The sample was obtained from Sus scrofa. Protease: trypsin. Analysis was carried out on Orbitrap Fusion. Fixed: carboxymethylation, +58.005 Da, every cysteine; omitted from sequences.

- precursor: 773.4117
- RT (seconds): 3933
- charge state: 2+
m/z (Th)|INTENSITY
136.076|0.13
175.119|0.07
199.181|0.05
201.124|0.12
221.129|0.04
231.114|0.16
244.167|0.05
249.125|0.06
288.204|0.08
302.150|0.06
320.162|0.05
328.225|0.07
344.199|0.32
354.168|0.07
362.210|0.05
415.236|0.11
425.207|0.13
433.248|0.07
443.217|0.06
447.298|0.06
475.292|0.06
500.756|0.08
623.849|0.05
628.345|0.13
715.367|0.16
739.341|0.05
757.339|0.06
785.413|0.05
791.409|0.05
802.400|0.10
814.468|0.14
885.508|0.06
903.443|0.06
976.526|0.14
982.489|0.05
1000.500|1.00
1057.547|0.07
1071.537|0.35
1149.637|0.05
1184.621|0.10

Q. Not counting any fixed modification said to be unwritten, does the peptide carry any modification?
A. No modifications to list.

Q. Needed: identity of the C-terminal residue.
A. Lysine (K).

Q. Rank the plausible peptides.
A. FTLLAPTSPGDTTPK
Confidence in the match: 0.99

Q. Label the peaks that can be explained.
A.
- a2, 221.129
- b2-H2O, 231.114
- y2, 244.167
- b2, 249.125
- TLL internal, 328.225
- b3-H2O, 344.199
- b3, 362.210
- y9-H2O(2+), 443.217
- a4, 447.298
- b4, 475.292
- y10(2+), 500.756
- y7, 715.367
- y8, 802.400
- y9, 903.443
- y10-H2O, 982.489
- y10, 1000.500
- y11, 1071.537
- y12, 1184.621

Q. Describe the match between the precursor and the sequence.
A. Error in ppm: +0.1 (calculated m/z 773.4116).

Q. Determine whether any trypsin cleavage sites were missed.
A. Count: 0.

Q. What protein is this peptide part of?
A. Mannosyl-oligosaccharide glucosidase (MOGS, K7N7E7), residues 242 to 256 (shared; other genes: 4).

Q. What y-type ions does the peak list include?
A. y2, y7, y8, y9, y10, y11 and y12.